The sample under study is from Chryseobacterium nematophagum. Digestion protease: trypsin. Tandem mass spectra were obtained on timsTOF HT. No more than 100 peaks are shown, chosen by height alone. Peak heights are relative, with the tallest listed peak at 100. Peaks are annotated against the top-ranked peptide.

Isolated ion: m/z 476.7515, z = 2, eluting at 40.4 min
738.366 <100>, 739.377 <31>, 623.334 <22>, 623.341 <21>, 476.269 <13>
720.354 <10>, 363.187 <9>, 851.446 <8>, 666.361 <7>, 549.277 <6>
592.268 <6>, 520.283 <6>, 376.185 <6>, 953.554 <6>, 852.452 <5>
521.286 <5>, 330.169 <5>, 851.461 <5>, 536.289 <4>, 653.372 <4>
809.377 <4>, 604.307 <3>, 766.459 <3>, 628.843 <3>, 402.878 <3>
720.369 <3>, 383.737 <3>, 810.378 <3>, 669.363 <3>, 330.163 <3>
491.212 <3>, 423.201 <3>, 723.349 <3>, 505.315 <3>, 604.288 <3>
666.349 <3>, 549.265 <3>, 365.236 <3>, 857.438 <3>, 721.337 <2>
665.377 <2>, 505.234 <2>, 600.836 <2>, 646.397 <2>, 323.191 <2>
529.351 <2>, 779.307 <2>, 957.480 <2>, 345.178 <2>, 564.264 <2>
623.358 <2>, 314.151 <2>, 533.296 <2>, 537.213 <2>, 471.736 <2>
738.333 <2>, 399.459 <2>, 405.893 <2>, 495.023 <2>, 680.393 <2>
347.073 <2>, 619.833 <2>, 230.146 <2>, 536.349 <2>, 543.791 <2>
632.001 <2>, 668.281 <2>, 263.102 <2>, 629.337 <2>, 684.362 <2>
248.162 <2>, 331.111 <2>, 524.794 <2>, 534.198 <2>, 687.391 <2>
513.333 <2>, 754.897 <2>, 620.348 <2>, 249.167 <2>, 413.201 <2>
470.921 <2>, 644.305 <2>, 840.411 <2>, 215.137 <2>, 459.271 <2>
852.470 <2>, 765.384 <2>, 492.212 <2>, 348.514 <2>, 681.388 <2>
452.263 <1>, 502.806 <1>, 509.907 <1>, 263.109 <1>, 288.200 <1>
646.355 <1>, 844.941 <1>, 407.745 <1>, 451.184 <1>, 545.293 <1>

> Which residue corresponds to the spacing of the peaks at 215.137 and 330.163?
It works out to 115.026, which fits aspartate (D) (residue mass 115.027).

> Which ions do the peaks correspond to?
y2 (248.16) | y3 (363.19) | y5 (623.34) | y6 (738.37) | y7 (851.45) | b2 (215.14) | b3 (330.16) | y2-H2O (230.15) | y3-H2O (345.18) | y6-H2O (720.35) | y6-NH3 (721.34) | internal DF (263.10) | internal LDF (376.19) | internal DFLD (491.21) | internal DFLD iso1 (492.21) | y7 iso1 (852.45)

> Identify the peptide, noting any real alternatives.
TLDFLDTK (confident, 98%)

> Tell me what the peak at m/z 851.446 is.
The peak at m/z 851.446 belongs to y7, i.e. the last 7 residues (LDFLDTK), charge 1+.

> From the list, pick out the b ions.
b2 and b3.

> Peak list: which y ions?
y2, y3, y5, y6 and y7.

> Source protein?
LVIVD repeat-containing protein (D1632_05215, A0A3M7LEA9), residues 278 to 285.